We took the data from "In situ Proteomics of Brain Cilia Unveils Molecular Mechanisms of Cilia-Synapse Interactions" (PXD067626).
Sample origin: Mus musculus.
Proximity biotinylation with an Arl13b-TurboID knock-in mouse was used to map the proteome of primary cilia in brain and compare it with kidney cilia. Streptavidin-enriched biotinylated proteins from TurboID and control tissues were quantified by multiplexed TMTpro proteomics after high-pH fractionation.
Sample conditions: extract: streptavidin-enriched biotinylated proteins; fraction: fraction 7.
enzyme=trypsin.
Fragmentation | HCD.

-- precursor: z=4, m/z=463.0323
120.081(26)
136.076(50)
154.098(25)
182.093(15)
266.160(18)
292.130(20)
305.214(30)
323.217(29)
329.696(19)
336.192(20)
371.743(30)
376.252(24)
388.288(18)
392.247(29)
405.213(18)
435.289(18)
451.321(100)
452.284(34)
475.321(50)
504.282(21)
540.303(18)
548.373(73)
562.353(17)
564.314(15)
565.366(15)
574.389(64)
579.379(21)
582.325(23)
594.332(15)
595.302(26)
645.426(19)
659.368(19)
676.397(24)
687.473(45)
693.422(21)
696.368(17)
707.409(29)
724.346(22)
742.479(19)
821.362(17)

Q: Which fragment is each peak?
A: 136.076 imm Y | 292.130 int YQ | 305.214 intact tag | 323.217 y(3)^2+ | 371.743 y(4)^2+ | 376.252 b(1) | 405.213 int IYQ | 451.321 y(1) | 475.321 b(2) | 504.282 int VIYQ | 548.373 y(2) | 574.389 b(3) | 645.426 y(3) | 687.473 b(4) | 742.479 y(4)

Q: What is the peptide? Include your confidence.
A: (tmtpro)-AVVIYQEPPPK(tmtpro)
ID confidence: high, 99%

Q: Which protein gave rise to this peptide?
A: Long-chain-fatty-acid--CoA ligase ACSBG1 (Acsbg1, Q99PU5), residues 228 to 238.

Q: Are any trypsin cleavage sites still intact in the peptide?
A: There are none.

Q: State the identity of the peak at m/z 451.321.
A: The annotation at m/z 451.321 is y(1), which stands for the last residue (K), charge 1+.